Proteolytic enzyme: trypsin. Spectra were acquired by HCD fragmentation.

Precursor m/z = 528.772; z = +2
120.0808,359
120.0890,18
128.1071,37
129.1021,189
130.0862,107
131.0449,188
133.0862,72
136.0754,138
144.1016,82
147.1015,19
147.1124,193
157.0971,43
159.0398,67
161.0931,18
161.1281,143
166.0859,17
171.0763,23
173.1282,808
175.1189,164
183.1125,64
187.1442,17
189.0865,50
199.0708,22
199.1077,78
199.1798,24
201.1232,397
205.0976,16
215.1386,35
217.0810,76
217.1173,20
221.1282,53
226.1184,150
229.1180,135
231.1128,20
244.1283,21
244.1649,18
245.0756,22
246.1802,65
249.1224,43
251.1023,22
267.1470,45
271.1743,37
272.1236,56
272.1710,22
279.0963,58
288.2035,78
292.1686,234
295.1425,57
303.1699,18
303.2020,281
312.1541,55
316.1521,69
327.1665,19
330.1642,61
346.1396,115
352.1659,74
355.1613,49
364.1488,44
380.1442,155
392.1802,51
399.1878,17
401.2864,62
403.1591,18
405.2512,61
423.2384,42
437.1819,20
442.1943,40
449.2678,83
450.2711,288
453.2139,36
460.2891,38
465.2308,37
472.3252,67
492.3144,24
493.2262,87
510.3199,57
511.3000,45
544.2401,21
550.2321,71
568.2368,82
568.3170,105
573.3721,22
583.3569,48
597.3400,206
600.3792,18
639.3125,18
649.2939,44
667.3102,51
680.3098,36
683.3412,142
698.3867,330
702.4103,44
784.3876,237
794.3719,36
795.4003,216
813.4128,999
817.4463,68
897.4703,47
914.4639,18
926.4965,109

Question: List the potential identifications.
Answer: [Carbamyl]-SIDTFFGVK, fairly high

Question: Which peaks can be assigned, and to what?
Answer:
| m/z | ion |
|---|---|
| 120.0808 | immonium F |
| 129.1021 | y1-H2O |
| 130.0862 | y1-NH3 |
| 131.0449 | b1 |
| 147.1124 | y1 |
| 226.1184 | b2-H2O |
| 244.1283 | b2 |
| 246.1802 | y2 |
| 303.2020 | y3 |
| 312.1541 | internal IDT-H2O |
| 330.1642 | internal IDT |
| 346.1396 | internal DTF-H2O |
| 352.1659 | internal FFG |
| 364.1488 | internal DTF |
| 442.1943 | b4-H2O |
| 450.2711 | y4 |
| 453.2139 | internal TFFG |
| 597.3400 | y5 |
| 698.3867 | y6 |
| 795.4003 | y7-H2O |
| 813.4128 | y7 |
| 926.4965 | y8 |

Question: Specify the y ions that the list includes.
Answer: y1, y2, y3, y4, y5, y6, y7 and y8.